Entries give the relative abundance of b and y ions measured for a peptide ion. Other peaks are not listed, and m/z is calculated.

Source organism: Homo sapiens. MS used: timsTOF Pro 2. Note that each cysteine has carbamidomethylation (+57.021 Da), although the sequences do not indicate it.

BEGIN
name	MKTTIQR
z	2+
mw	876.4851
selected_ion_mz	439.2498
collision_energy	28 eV
Mass,int,annotation
260.1427,75,b2
303.1775,79,y2
361.1904,33,b3
416.2616,59,y3
517.3093,468,y4
575.3221,167,b5
618.3569,999,y5
746.4519,135,y6
END

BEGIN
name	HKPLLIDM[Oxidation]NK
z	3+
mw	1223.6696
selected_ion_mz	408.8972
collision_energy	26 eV
Mass,int,annotation
261.1557,899,y2
266.1612,466,b2
363.2139,916,b3
408.1911,166,y3
409.2502,999,b7^2+
476.2980,366,b4
523.2181,516,y4
544.3126,216,y9^2+
589.3820,566,b5
636.3021,682,y5
END

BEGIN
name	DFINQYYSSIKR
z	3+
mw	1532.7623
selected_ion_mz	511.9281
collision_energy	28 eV
Mass,int,annotation
263.1026,999,b2
295.6847,984,y5^2+
458.7480,176,y7^2+
503.3300,602,y4
579.7988,661,y9^2+
590.3621,705,y5
618.2882,323,b5
636.3408,176,y10^2+
753.4254,999,y6
916.4887,602,y7
1044.5472,162,y8
1158.5902,455,y9
END

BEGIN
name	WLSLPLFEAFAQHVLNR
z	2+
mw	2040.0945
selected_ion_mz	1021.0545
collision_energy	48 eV
Mass,int,annotation
387.2027,500,b3
402.2459,999,y3
638.3733,555,y5
1055.5745,500,y9
1184.6171,500,y10
1331.6855,185,y11
1541.8223,204,y13
END

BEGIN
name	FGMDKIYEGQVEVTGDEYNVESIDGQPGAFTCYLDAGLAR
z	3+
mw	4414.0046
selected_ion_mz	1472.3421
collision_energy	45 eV
Mass,int,annotation
487.2987,910,y5
692.3436,244,b6
820.3985,955,y15^2+
984.4495,533,b8
1071.0021,999,y20^2+
1268.5980,266,b11
1302.5941,244,b23^2+
1409.6349,244,y26^2+
1452.6477,222,b26^2+
1529.6848,266,b28^2+
1574.2142,222,y29^2+
END